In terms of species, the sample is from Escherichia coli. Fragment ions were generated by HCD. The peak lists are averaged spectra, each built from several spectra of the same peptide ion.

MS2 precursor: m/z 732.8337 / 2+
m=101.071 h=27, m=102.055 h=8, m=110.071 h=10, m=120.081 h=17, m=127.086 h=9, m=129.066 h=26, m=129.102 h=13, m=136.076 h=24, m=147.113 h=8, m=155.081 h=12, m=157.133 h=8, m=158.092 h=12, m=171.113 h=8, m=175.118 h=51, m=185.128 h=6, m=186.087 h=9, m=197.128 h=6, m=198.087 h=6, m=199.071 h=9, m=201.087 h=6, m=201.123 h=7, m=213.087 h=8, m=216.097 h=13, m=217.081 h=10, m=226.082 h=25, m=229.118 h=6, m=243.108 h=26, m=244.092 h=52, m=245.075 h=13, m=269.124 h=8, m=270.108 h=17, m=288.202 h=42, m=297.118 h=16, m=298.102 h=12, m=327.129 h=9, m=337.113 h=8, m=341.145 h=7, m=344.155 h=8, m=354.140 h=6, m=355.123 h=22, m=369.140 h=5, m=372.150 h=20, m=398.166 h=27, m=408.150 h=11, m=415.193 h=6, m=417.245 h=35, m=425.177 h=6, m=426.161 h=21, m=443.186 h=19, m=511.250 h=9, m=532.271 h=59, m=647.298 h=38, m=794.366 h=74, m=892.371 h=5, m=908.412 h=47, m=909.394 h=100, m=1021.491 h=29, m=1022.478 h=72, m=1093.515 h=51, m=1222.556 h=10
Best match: GANEAIDFN[Deamidated]DELR (confident)
Modifications: deamidation on N9 | Bonds covered: 11 of 12 | Protein: Lysine--tRNA ligase, heat inducible (lysU, P0A8N5) | Protein positions: 8-20
Peaks accounted for: {"y7": 909.394, "y6": 794.366, "y8": 1022.478, "y4": 532.271, "internal NE": 244.092, "y9": 1093.515, "y1": 175.118, "y2": 288.202, "y5": 647.298, "y3": 417.245, "a2": 101.071, "b3": 243.108, "b2": 129.066, "b3-NH3": 226.082, "b4-NH3": 355.123, "b5-NH3": 426.161, "b4": 372.150, "b5": 443.186, "imm(F)": 120.081, "internal NE-CO": 216.097, "internal DE": 245.075, "y1-NH3": 158.092, "internal DE-CO": 217.081, "y10": 1222.556, "internal AN": 186.087, "internal AI-CO": 157.133, "imm(E)": 102.055, "a4": 344.155, "internal ID-CO": 201.123, "a5": 415.193, "internal EA": 201.087, "b5-H2O": 425.177, "b4-H2O": 354.140, "internal ID": 229.118, "internal AI": 185.128, "y7-NH3": 892.371}